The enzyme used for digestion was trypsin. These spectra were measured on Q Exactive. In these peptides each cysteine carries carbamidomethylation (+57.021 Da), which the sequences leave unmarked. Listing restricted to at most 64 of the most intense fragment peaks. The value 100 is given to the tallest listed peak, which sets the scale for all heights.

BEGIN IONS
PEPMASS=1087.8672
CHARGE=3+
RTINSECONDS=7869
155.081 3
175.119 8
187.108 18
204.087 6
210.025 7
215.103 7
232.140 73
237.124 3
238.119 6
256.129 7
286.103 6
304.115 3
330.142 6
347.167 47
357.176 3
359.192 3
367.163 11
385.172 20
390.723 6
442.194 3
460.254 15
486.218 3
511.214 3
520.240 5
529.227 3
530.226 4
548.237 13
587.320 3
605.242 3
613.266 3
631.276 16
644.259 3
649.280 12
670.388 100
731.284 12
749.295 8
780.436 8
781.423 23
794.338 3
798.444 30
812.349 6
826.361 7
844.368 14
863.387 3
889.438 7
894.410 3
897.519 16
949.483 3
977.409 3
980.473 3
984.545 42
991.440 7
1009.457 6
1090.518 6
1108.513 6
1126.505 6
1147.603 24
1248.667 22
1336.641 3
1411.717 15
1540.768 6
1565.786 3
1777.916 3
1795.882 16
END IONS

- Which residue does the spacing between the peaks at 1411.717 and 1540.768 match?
  The gap amounts to 129.051; the matching residue is glutamate (E) at residue mass 129.043.

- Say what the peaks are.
  175.119 y1; 232.140 y2; 347.167 y3; 460.254 y4; 670.388 y6; 798.444 y7; 897.519 y8; 984.545 y9; 1147.603 y10; 1248.667 y11; 1411.717 y12; 1540.768 y13; 1795.882 y16; 215.103 b2; 605.242 b6; 749.295 b8; 1009.457 b10; 1108.513 b11; 330.142 y3-NH3; 781.423 y7-NH3; 889.438 y16-H2O²⁺; 385.172 b4-H2O; 644.259 b7-H2O; 731.284 b8-H2O; 844.368 b9-H2O; 991.440 b10-H2O; 1090.518 b11-H2O; 187.108 a2; 155.081 int PG; 238.119 int TPG-H2O; 256.129 int TPG; 286.103 int TSD-H2O; 304.115 int TSD; 357.176 int TPGT; 359.192 int SGLT; 548.237 int PGTEY; 649.280 int PGTEYT

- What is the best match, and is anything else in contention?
  DVTSDSGSIFVSGLTPGTEYTYSVQPIIN(deam)GR
Confidence in the match: 99%

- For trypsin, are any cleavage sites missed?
  None.

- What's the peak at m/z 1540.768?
  That's y13 at m/z 1540.768, in other words the last 13 residues (EYTYSVQPIINGR), charge 1+.

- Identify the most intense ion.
  Ion y6 is the peak at m/z 670.388: the last 6 residues (PIINGR), charge 1+.